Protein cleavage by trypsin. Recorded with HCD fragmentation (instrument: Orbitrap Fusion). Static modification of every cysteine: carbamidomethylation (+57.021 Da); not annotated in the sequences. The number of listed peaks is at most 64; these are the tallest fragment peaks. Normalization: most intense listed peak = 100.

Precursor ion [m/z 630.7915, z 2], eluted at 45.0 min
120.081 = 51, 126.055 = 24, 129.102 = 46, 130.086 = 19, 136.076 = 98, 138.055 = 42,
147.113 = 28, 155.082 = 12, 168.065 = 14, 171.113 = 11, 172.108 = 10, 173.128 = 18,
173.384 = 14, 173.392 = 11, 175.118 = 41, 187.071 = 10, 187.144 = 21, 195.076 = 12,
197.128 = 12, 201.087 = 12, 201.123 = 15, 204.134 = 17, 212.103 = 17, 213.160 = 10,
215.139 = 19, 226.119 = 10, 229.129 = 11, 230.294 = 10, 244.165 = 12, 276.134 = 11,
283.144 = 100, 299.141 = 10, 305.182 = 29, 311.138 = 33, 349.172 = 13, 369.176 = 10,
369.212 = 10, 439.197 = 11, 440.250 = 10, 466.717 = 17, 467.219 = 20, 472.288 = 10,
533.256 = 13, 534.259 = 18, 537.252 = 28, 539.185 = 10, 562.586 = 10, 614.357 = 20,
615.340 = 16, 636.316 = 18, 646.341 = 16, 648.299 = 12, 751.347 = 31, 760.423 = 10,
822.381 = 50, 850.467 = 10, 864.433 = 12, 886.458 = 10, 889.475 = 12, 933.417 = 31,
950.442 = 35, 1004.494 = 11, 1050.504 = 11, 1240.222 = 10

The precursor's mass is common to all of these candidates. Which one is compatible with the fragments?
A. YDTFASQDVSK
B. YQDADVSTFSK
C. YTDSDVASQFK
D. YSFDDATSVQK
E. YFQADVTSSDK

Answer: E, YFQADVTSSDK.

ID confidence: 99%
What each peak is: 120.08 -> F immonium | 129.10 -> y1-H2O | 130.09 -> y1-NH3 | 136.08 -> Y immonium | 147.11 -> y1 | 173.13 -> int(VT-CO) | 187.07 -> int(AD) | 201.12 -> int(VT) | 276.13 -> int(FQ) | 283.14 -> a2 | 311.14 -> b2 | 349.17 -> y3 | 439.20 -> b3 | 466.72 -> y9-H2O++ | 467.22 -> y9-H2O++ 13C | 537.25 -> y5 | 636.32 -> y6 | 751.35 -> y7 | 822.38 -> y8 | 933.42 -> y9-NH3 | 950.44 -> y9